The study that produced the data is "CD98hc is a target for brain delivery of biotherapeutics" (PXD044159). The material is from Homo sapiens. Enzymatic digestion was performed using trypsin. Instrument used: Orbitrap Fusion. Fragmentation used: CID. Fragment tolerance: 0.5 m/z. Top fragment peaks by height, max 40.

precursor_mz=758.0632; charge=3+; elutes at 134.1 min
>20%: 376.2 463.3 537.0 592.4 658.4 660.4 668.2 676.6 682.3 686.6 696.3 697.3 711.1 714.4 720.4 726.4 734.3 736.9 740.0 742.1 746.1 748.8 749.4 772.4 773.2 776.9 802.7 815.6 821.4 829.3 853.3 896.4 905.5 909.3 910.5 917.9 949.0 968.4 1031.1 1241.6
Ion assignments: 376.2 (y1 +K[TMT6plex]), 463.3 (y2 +S), 592.4 (y3 +E), 720.4 (y4 +Q), 821.4 (y5 +T), 682.3 (y10^2), 802.7 (y12^2 +QL), 917.9 (y14^2 +MV), 668.2 (b6), 909.3 (b8 +QL), 676.6 (b12^2), 726.4 (b13^2 +V), 776.9 (b14^2 +T), 905.5 (b16^2 +QE), 949.0 (b17^2 +S), 896.4 (b16-18^2)
Matches:
- EPNPMVQLSIQDVTQESK[TMT6plex]	probable
Modifications: a TMT 6/10/11-plex tag on K18
Formula: C94[13C]4H163N24[15N]O34S
Monoisotopic mass: 2271.1620 Da
Share of listed intensity explained: 46%
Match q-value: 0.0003
Taxon: Homo sapiens
Measured neutral mass: 2271.168 Da
Residues the ladder does not order: E1-P4, M5-V6, Q7-L8, S9-D12